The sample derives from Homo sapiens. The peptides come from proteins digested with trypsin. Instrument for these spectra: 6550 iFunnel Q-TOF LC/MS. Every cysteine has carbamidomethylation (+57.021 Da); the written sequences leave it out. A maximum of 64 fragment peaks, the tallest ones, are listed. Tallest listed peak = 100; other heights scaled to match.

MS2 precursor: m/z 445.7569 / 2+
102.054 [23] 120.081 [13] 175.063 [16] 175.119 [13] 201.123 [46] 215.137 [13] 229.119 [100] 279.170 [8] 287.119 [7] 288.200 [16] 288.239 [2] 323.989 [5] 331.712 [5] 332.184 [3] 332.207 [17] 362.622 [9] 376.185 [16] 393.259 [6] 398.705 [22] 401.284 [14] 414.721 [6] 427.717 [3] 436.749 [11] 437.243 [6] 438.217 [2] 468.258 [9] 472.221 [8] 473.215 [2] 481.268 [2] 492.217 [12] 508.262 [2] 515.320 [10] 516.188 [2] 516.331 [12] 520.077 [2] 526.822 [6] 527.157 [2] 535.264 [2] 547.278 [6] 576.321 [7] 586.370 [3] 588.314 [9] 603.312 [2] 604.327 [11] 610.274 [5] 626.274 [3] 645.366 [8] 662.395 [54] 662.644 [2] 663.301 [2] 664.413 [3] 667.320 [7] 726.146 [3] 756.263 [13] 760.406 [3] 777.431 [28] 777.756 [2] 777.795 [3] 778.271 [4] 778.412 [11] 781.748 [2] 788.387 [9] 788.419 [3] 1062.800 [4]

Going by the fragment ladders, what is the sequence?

Precursor m/z 445.7569, charge 2+, neutral mass 889.499 Da.

y series (read from the C-terminus; start 19.018, water plus a proton):
y1 175.119: +156.101 = R
y2 288.200: +113.081 = L/I
y3 401.284: +113.084 = L/I
y4 515.320: +114.036 = N
y5 662.395: +147.075 = F
y6 777.431: +115.036 = D
Step from the last y ion to MH+: 113.08 = L/I

b series, N-terminal residue first, counted from a proton (1.007):
b2 229.119: +228.112 = maybe D + L/I, or E + V, or M + P; order not shown
b3 376.185: +147.066 = F
b5 603.312: +227.127 = maybe A + R, or L/I + N, or Q + V; order not shown
Between the last b ion and the whole peptide (MH+ - H2O): 269.18 = maybe L/I + R; order not shown

The peptide in the match is LDFNLIR, at 889.502 Da by calculation. Caveat: nothing in these steps tells L from I.

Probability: 0.99
Fragment ions:
  120.081 immonium F
  175.119 y1
  201.123 a2
  229.119 b2
  288.200 y2
  376.185 b3
  401.284 y3
  436.749 p-18^2
  437.243 p-17^2
  472.221 b4-18
  515.320 y4
  603.312 b5
  645.366 y5-17
  662.395 y5
  760.406 y6-17
  777.431 y6